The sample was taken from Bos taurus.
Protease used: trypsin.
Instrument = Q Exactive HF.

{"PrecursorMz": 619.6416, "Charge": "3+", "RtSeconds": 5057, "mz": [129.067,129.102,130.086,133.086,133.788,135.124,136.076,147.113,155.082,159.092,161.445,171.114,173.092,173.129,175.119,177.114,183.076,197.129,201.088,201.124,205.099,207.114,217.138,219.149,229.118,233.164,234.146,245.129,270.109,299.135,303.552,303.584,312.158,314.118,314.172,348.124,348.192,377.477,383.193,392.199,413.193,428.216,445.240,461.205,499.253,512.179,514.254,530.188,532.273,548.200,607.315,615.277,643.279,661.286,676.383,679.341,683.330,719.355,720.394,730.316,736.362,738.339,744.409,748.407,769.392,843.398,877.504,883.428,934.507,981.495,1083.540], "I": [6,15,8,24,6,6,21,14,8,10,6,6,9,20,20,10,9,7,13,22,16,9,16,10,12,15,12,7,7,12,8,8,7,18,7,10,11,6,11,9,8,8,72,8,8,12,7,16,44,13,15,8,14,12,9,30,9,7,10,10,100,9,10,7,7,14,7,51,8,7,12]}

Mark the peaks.
y1 +K at 147.113, y2 +S at 234.146, y3 +N at 348.192, y4 +P at 445.240, y5 +S at 532.273, y6 +F at 679.341, y7 +G at 736.362, y8 +F at 883.428, y10 +SL at 1083.540, b2 +EA at 201.088, b5 +MTD at 548.200, b6 +I at 661.286, y1-H2O at 129.102, y1-NH3 at 130.086, y4-NH3 at 428.216, b2-H2O at 183.076, b3-H2O at 314.118, b5-H2O at 530.188, b6-H2O at 643.279, b8-H2O at 843.398, a2 at 173.092, internal-IS-CO at 173.129, internal-IS at 201.124, internal-FG at 205.099, internal-DI at 229.118, internal-SPN at 299.135, internal-MTD at 348.124, internal-MTDI at 461.205

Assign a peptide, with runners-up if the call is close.
1) EAMTDIISLFGFSPNSK [99%]

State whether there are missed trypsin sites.
Count: 0.